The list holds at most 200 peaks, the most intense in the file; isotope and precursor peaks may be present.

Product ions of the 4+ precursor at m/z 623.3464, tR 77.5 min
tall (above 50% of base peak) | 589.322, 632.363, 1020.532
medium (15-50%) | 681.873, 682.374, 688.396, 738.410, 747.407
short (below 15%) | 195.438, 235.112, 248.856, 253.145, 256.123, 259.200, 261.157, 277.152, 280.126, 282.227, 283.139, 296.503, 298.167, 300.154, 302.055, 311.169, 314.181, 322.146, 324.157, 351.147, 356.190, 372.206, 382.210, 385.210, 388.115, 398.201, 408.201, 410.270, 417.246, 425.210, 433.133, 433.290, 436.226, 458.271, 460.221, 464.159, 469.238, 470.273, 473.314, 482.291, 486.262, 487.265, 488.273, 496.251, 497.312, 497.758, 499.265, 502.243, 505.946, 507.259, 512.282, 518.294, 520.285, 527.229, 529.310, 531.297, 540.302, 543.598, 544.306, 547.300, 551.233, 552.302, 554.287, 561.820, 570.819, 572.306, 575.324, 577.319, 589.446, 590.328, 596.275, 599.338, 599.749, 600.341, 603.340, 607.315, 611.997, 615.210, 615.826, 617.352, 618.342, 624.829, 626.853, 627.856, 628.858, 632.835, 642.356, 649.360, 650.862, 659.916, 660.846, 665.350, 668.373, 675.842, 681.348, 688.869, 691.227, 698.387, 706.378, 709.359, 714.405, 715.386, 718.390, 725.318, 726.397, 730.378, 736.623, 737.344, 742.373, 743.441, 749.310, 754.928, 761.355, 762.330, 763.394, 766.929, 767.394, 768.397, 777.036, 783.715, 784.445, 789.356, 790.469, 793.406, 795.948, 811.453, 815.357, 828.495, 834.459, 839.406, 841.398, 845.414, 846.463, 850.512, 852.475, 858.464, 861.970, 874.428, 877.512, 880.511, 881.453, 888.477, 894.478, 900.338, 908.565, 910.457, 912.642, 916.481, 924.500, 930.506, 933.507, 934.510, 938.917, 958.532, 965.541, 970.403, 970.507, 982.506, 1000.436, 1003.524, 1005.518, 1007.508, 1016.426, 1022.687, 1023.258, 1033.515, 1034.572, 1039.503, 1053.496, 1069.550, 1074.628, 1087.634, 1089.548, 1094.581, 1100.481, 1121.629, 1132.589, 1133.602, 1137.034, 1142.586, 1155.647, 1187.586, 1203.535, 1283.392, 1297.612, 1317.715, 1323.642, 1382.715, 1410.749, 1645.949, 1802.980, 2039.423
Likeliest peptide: YIKDKYPNLQVIGGNVVTAAQAK
How sure: 90%
Mods: none
Formula: C113H184N30O33
Precursor error: -3.1 ppm
Bonds covered: 10 of 22
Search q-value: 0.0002
Taxon: Homo sapiens
Peaks accounted for:
| m/z | ion |
|---|---|
| 417.25 | y4 |
| 488.27 | y5 |
| 589.32 | y6 |
| 688.40 | y7 |
| 958.53 | y10 |
| 277.15 | b2 |
| 520.29 | b4 |
| 681.87 | b11^2+ |
| 738.41 | b12^2+ |
| 766.93 | b13^2+ |
| 852.48 | b15^2+ |
| 1802.98 | b16 |
| 668.37 | b18^3+ |
| 572.31 | y6-NH3 |
| 499.27 | y11-H2O^2+ |
| 1034.57 | y20-H2O^2+ |
| 1155.65 | y22-NH3^2+ |
| 1005.52 | b8-NH3 |
| 356.19 | internal NLQ |
| 590.33 | y6 isotope |

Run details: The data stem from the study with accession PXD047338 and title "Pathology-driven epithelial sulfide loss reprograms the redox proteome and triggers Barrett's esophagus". Taxon: Homo sapiens. Biopsies lysed in HEN buffer with NBF-Cl; persulfidated proteins enriched (dimedone-based switch) or total proteome after methanol/chloroform precipitation; trypsin digestion, HLB desalting; nanoLC C18 gradient, timsTOF Pro 2 PASEF DDA; PEAKS Online. Experimental condition: material: esophageal biopsy. Proteolytic enzyme: trypsin. Analysis was carried out on timsTOF Pro 2.